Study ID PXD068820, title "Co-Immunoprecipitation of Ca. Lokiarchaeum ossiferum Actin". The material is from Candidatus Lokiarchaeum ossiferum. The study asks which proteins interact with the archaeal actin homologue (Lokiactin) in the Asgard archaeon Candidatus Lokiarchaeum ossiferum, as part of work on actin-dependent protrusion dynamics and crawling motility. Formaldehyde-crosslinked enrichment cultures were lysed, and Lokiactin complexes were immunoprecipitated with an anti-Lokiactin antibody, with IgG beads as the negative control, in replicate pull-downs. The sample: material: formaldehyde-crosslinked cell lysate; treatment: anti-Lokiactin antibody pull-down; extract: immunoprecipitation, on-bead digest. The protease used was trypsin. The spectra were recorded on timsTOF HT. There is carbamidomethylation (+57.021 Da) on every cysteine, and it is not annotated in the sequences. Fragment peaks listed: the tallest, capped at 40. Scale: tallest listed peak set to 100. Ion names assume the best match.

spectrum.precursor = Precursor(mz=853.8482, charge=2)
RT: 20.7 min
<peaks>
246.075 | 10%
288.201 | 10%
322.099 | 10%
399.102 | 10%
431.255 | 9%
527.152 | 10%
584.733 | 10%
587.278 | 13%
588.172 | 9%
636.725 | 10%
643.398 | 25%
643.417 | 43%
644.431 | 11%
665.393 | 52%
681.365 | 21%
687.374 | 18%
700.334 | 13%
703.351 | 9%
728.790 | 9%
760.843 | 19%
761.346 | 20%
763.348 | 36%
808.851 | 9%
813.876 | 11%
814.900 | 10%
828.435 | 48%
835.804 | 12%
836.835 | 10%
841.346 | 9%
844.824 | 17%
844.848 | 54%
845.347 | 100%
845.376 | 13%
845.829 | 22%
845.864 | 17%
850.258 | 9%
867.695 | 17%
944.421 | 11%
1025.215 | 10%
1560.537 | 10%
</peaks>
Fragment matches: {"431.255": "y4", "828.435": "y7 +PYH", "587.278": "y10²⁺ +ANC", "844.848": "p-H2O²⁺", "845.347": "p-NH3²⁺"}
Suggested sequence: ECEDANCPYHGNIK
Conf.: tentative
Neutral mass: 1705.682 Da